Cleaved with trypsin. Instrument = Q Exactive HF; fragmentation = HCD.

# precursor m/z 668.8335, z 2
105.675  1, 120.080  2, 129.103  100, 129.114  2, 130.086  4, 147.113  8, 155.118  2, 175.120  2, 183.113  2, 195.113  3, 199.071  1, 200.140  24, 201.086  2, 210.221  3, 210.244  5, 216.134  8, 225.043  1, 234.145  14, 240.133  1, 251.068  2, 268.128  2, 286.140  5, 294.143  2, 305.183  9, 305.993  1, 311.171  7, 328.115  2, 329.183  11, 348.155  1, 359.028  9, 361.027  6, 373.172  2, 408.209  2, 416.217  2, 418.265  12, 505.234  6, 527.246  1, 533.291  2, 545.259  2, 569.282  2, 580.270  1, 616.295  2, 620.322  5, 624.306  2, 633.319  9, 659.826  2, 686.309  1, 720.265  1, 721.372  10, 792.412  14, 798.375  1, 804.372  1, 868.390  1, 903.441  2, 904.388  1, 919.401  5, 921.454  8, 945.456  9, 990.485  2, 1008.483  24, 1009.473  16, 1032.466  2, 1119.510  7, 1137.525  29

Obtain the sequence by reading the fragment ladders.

Since the precursor at m/z 668.8335 has charge 2+, its neutral mass is 1335.652 Da.

Reading from the C-terminal end, the y series starts at water plus a proton (19.018):
y1 147.113: +128.095 = K
y2 234.145: +87.032 = S
y3 305.183: +71.038 = A
y4 418.265: +113.082 = L/I
y5 533.291: +115.026 = D
y6 620.322: +87.031 = S
y7 721.372: +101.050 = T
y8 792.412: +71.040 = A
y9 921.454: +129.042 = E
y10 1008.483: +87.029 = S
y11 1137.525: +129.042 = E
What remains between the final y ion and the whole peptide (MH+)? 199.13 = a gap that may be A + K (this step gives no order)

b fragments, read from the N-terminus, starting with one proton (1.007):
b2 200.140: +199.133 = a gap that may be A + K (this step gives no order)
b3 329.183: +129.043 = E
b4 416.217: +87.034 = S
b5 545.259: +129.042 = E
b6 616.295: +71.036 = A
b8 804.372: +188.077 = a gap that may be G + M, or S + T (this step gives no order)
b9 919.401: +115.029 = D

The steps fix <199.133>ESEATSDLASK, where a mass stands for residues that they leave open. L stands for leucine or isoleucine, which have the same mass.

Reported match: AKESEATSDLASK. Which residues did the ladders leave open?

The gap of 199.133 is AK, calculated 199.132.
Calculated mass 1335.652 Da; observed 1335.652 Da.

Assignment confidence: 99%
Peaks accounted for: 129.103 is y1-H2O | 130.086 is y1-NH3 | 147.113 is y1 | 183.113 is b2-NH3 | 200.140 is b2 | 201.086 is int(EA) | 216.134 is y2-H2O | 234.145 is y2 | 305.183 is y3 | 311.171 is b3-H2O | 329.183 is b3 | 416.217 is b4 | 418.265 is y4 | 527.246 is b5-H2O | 533.291 is y5 | 545.259 is b5 | 616.295 is b6 | 620.322 is y6 | 624.306 is y12-H2O^2+ | 633.319 is y12^2+ | 659.826 is p-H2O^2+ | 721.372 is y7 | 792.412 is y8 | 804.372 is b8 | 903.441 is y9-H2O | 919.401 is b9 | 921.454 is y9 | 990.485 is y10-H2O | 1008.483 is y10 | 1119.510 is y11-H2O | 1137.525 is y11